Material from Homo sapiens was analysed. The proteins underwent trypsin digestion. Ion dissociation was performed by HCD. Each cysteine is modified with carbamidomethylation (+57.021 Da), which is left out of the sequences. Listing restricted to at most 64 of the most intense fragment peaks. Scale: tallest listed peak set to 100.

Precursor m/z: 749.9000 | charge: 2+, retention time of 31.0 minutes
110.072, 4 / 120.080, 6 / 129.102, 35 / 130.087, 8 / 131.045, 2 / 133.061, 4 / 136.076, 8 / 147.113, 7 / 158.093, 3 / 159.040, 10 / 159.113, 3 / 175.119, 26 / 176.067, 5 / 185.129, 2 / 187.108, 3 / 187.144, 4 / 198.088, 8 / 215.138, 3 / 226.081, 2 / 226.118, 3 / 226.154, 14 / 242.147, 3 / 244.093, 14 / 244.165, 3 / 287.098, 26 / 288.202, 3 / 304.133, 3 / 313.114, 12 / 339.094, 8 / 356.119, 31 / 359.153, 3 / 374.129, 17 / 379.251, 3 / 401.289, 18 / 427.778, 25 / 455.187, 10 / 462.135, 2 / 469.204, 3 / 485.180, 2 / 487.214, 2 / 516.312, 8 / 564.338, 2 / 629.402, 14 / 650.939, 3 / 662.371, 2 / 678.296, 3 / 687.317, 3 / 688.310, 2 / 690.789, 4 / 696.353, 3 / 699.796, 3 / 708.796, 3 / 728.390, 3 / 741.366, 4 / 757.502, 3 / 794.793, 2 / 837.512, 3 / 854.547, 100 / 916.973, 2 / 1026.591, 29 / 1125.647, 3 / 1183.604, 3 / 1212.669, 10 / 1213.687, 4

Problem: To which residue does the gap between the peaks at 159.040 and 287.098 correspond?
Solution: Observed 128.058, residue mass 128.059, matched to glutamine (Q).

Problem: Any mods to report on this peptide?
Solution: Yes, it carries carbamylation on the N-terminus.

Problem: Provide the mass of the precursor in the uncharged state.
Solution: 1497.785 Da. Working: subtract the proton mass 1.00728 from the m/z, then multiply by 2.

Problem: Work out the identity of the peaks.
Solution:
175.119 → y1 +R
288.202 → y2 +I
401.289 → y3 +L
516.312 → y4 +D
629.402 → y5 +I
757.502 → y6 +K
379.251 → y6^2
854.547 → y7 +P
427.778 → y7^2
1026.591 → y9 +GD
1125.647 → y10 +V
159.040 → b1 +[+43.0058]-D
287.098 → b2 +Q
374.129 → b3 +S
158.093 → y1-17
837.512 → y7-17
662.371 → y12-17^2
356.119 → b3-18
455.187 → b4-18
131.045 → a1
159.113 → internal SV-28
187.108 → internal SV
226.154 → internal PK
359.153 → internal SVGD

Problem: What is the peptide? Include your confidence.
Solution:
* [+43.0058]-DQSVGDPKIDLIR: confident

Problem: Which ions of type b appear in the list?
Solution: b1, b2 and b3.

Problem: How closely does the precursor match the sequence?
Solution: theoretical_mz=749.8966; error=+4.5 ppm.

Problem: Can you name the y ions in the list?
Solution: y1, y2, y3, y4, y5, y6, y7, y9 and y10.

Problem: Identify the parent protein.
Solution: Lysosome membrane protein 2 (SCARB2, Q14108), residues 122 to 134.